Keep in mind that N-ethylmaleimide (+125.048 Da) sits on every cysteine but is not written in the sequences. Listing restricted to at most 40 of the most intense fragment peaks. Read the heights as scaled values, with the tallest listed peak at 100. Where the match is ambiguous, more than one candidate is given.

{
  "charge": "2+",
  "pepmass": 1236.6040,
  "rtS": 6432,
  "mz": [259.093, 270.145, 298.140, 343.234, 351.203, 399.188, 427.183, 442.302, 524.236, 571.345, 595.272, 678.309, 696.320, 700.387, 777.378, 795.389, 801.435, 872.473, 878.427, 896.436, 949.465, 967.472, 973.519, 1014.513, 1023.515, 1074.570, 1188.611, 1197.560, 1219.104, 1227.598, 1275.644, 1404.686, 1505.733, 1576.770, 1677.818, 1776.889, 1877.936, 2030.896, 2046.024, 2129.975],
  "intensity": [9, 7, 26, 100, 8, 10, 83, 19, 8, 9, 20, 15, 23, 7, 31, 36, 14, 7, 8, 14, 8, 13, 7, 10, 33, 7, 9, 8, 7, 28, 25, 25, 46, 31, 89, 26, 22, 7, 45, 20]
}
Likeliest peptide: PAEEPATVTATESNTTATEEVPVK
Certainty: 0.99
Mods: none
Molecular formula: C104H170N26O43
Monoisotopic mass: 2471.1915 Da
Share of listed intensity explained: 98%
Organism: Drosophila melanogaster
Observed mass: 2471.193 Da
Residues whose order the peaks leave open: P1-E3, P22-K24
Peak annotations: 343.23: y3+, 442.30: y4+, 571.35: y5+, 700.39: y6+, 801.44: y7+, 872.47: y8+, 973.52: y9+, 1074.57: y10+, 1188.61: y11+, 1275.64: y12+, 1404.69: y13+, 1505.73: y14+, 1576.77: y15+, 1677.82: y16+, 1776.89: y17+, 1877.94: y18+, 2046.02: y20+, 1023.52: y20++, 298.14: b3+, 427.18: b4+, 524.24: b5+, 595.27: b6+, 696.32: b7+, 795.39: b8+, 896.44: b9+, 967.47: b10+, 1197.56: b12+, 2030.90: b20+, 2129.98: b21+, 1014.51: y20-H2O++, 678.31: b7-H2O+, 777.38: b8-H2O+, 878.43: b9-H2O+, 949.47: b10-H2O+, 270.15: a3+, 399.19: a4+, 1227.60: prec-H2O++, 259.09: int EE

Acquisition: This one is from Drosophila melanogaster. Conditions of this sample: strain: S2R+; material: cells; genotype: control knockdown (lacZ dsRNA). The enzyme used for digestion was trypsin. Fragmentation by HCD; spectra measured on Q Exactive Plus.